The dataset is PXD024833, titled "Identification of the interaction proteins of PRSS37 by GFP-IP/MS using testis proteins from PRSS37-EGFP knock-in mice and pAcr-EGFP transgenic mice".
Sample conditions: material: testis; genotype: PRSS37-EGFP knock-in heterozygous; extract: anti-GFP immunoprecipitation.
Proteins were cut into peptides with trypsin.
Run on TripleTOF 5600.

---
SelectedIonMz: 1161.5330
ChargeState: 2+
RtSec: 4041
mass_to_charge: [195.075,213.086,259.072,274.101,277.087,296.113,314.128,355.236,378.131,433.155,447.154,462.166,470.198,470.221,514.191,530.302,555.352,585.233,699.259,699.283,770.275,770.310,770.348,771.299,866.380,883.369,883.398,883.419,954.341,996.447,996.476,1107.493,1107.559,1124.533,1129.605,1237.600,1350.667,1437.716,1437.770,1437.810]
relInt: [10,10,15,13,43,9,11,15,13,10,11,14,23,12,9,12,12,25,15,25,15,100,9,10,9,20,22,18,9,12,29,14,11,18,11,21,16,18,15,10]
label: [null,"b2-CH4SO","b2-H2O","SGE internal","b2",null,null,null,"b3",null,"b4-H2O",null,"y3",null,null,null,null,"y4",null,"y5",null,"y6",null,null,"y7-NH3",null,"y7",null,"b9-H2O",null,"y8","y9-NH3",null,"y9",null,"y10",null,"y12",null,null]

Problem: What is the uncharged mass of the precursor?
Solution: (m/z − 1.00728) × 2 = 2321.051 Da.

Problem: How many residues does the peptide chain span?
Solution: The peptide is 20 residues long.

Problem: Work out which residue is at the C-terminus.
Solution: That is lysine (K).

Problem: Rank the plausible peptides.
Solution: M[+15.9949]ETSGESFSLLQLIANDC[+57.0215]YK
Match confidence: very strong, 99%

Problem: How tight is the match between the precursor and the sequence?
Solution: Referenced to the computed m/z of 1161.5351, the error is -1.8 ppm.

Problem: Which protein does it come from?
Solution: Intraflagellar transport protein 56 (Ift56, Q8BS45), residues 454 to 473.